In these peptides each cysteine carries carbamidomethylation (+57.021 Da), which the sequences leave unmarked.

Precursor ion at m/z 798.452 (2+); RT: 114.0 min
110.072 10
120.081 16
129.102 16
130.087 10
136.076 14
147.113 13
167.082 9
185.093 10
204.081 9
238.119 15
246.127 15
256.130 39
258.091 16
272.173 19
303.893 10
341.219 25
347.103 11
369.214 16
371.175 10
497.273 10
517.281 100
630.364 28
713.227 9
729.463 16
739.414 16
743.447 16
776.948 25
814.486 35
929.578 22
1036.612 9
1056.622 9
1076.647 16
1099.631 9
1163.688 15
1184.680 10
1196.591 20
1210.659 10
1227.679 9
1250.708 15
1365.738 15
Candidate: PSAIQQR[+0.9840]AILPCIK
Est. probability: 50%
Could also be: PSAIQQ[+0.9840]RAILPCIK (confidence 25%); PSAIQQ[+0.9840]RAIIPCIK (confidence 25%)
Peak labels (first sequence): 129.102 -> y1-H2O, 130.087 -> y1-NH3, 147.113 -> y1, 167.082 -> b2-H2O, 185.093 -> b2, 238.119 -> b3-H2O, 256.130 -> b3, 258.091 -> internal-PC, 341.219 -> a4, 369.214 -> b4, 371.175 -> internal-LPC, 497.273 -> b5, 517.281 -> y4, 630.364 -> y5, 743.447 -> y6, 814.486 -> y7, 1099.631 -> y9, 1210.659 -> y10-NH3, 1227.679 -> y10

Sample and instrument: Sample: Homo sapiens. Sample details: material: stimulated saliva; extract: LysC and trypsin digest; method: nano-LC C18 reversed phase, Q Exactive HF, top12 DDA HCD. Protein cleavage by trypsin. The fragments were produced by HCD.